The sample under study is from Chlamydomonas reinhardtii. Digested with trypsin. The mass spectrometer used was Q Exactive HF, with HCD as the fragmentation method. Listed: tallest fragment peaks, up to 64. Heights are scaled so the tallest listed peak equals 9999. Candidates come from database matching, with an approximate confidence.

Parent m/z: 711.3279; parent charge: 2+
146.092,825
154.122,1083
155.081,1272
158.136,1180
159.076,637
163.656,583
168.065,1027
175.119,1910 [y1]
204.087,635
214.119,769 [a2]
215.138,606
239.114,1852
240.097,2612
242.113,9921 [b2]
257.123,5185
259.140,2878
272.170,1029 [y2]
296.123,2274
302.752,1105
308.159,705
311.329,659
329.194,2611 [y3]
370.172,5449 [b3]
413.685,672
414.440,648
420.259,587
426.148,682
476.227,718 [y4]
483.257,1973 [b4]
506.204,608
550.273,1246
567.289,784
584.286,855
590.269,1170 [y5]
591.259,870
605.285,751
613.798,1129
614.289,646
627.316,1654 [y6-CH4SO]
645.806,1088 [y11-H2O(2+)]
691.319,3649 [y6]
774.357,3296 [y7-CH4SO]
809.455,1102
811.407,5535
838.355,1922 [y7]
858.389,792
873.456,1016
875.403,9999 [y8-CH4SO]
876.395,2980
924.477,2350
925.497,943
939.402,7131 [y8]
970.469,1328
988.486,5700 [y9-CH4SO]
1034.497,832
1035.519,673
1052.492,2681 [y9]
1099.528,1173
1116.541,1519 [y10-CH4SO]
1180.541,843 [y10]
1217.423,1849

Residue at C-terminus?
R, arginine.

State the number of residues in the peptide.
12 residues.

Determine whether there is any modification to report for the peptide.
Yes, the following: acetylation on the N-terminus, oxidation on M6 and oxidation on M9.

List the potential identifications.
[Acetyl]-AQQLTM[Oxidation]TNM[Oxidation]GPR - confident, 99%

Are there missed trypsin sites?
None present.

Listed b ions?
b2, b3 and b4.

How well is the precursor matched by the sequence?
-1.9 ppm, based on a calculated m/z of 711.3292.

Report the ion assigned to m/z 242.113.
The peak at m/z 242.113 belongs to b2, i.e. the first 2 residues (AQ), charge 1+.